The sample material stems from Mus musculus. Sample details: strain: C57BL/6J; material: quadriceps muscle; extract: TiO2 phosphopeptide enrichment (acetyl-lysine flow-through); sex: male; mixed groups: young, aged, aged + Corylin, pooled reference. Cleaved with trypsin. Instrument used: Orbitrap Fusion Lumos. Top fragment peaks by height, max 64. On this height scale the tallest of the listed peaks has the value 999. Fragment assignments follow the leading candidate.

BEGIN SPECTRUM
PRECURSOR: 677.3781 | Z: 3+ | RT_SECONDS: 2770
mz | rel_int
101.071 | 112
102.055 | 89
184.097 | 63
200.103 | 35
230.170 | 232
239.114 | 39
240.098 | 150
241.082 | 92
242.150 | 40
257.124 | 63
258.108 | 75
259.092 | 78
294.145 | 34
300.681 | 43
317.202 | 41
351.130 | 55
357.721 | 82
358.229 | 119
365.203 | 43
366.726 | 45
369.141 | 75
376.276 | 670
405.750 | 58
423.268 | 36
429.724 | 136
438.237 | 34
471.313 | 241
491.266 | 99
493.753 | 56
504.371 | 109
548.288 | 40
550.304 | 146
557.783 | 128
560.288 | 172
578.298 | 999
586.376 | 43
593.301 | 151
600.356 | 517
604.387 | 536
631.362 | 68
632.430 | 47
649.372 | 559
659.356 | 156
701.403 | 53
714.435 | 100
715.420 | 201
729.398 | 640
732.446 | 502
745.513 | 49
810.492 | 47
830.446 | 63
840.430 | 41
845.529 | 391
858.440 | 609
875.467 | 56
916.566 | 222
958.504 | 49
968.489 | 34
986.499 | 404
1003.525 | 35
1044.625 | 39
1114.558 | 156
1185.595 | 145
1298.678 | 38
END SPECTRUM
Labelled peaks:
376.276	y(1)
729.398	b(4)
858.440	b(5)
604.387	y(2)
600.356	b(3)
732.446	y(3)
986.499	b(6)
845.529	y(4)
471.313	b(2)
230.170	tag ion
916.566	y(5)
715.420	y(3)-17
1114.558	b(7)
240.098	internal EQ-18
1185.595	b(8)
358.229	b(1)
101.071	imm Q
714.435	y(3)-18
241.082	internal EE-18
102.055	imm E
259.092	internal EE
258.108	internal EQ
257.124	internal QQ
830.446	a(5)
701.403	a(4)
958.504	a(6)
366.726	y(3)^2
586.376	y(2)-18
840.430	b(5)-18
242.150	internal LQ
1044.625	y(6)
1298.678	b(9)
423.268	y(4)^2
200.103	internal QA
968.489	b(6)-18
Best candidate: [+229.1629]-QLEEEQQALQK[+100.0160]K[+229.1629]
Match probability: 0.90
Runners-up: none close
Elemental formula: C82[13C]8H150N20[15N]2O30; Mass error: +1.3 ppm; Protein match: Tropomyosin beta chain (Tpm2, P58774)